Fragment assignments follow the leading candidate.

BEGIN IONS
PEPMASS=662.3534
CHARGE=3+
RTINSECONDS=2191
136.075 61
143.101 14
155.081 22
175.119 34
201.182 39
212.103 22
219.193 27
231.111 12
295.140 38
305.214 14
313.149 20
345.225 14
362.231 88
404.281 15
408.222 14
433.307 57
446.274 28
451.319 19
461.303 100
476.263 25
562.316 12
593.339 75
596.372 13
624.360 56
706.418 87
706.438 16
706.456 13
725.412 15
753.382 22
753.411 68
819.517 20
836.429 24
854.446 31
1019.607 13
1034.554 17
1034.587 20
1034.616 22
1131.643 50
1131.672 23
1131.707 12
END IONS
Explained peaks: 175.119 y1 +R, 345.225 y3 +AV, 446.274 y4 +T, 593.339 y5 +F, 706.418 y6 +L, 819.517 y7 +I, 1034.587 y10 +GGT, 1131.643 y11 +P, 362.231 b1 +[iTRAQ8plex]-G, 461.303 b2 +V, 624.360 b3 +Y, 753.411 b4 +E, 854.446 b5 +T, 836.429 b5-H2O, 433.307 a2, 596.372 a3, 725.412 a4, 155.081 internal PG, 212.103 internal PGG, 313.149 internal TPGG, 136.075 Y immonium, 305.214 tag ion
Interpretation: [iTRAQ8plex]-GVYETPGGTILFTAVR - 99%
Bond coverage: 12 of 15

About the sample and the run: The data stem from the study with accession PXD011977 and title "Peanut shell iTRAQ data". Taxonomy: Arachis hypogaea. Sample details: run type: fraction series; material: shell; extract: high-pH reversed-phase peptide fraction; itraq channels: mixed treatment conditions. The proteins were cleaved with trypsin. Acquisition was done on TripleTOF 5600.